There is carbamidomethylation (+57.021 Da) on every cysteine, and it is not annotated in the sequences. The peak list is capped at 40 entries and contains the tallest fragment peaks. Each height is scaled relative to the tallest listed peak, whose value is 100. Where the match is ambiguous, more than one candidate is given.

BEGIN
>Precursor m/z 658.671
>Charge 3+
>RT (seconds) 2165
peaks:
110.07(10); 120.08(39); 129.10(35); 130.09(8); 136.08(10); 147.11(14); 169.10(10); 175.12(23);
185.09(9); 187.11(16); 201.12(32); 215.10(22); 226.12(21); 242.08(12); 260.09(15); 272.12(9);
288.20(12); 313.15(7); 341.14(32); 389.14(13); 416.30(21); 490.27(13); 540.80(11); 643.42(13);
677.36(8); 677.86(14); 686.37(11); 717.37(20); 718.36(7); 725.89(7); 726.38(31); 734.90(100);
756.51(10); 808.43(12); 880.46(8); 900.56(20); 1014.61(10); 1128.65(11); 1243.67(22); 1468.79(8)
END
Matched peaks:
mz,ion
175.12,y1
288.20,y2
416.30,y3
643.42,y5
756.51,y6
900.56,y8
1014.61,y9
1128.65,y10
1243.67,y11
686.37,y12²⁺
1468.79,y13
734.90,y13²⁺
808.43,y14²⁺
880.46,y16²⁺
215.10,b2
272.12,b3
677.36,y12-H2O²⁺
677.86,y12-NH3²⁺
725.89,y13-H2O²⁺
726.38,y13-NH3²⁺
341.14,b4-H2O
187.11,a2
201.12,int. SL
226.12,int. PQ
242.08,int. DGS-H2O
260.09,int. DGS
120.08,imm(F)
Suggested sequence: VDGSFPQDNNGSLNIKIR
Chance of being right: 0.99
Calculated monoisotopic mass: 1972.9967 Da | Share of listed intensity explained: 76% | Measured neutral mass: 1972.991 Da | Order not fixed by the main ion series: V1-D2, G11-S12, N14-I15

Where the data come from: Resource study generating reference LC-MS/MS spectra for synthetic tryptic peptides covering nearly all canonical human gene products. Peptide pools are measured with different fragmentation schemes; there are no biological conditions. Experimental condition: run type: standard. Fragmentation by HCD. Material: synthetic peptides.